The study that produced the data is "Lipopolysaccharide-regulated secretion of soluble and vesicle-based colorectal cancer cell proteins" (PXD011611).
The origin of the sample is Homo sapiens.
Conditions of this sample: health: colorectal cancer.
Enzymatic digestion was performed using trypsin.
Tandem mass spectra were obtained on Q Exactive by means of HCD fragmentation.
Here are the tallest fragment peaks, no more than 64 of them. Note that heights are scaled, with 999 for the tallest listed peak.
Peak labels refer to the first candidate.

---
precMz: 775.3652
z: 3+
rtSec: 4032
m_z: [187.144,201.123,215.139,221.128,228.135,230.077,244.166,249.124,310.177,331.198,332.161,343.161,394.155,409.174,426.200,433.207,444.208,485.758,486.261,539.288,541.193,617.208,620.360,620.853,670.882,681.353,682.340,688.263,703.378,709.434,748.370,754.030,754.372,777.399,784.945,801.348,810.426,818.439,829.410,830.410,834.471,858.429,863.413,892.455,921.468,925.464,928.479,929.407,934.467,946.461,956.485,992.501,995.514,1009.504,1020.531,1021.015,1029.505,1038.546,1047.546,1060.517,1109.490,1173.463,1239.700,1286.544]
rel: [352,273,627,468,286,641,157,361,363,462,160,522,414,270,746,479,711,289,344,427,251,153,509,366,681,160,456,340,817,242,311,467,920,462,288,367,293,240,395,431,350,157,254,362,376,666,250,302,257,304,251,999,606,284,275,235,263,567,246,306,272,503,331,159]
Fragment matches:
331.198: y3
682.340: y6
810.426: y7
925.464: y8
1038.546: y9
892.455: y15(2+)
394.155: b3
541.193: b4
688.263: b5
801.348: b6
929.407: b7
1173.463: b9
1286.544: b10
1020.531: y9-H2O
Putative peptide: C[Pyro-carbamidomethyl]LHM[Oxidation]FLQDEIIDKSYTPSK (moderate)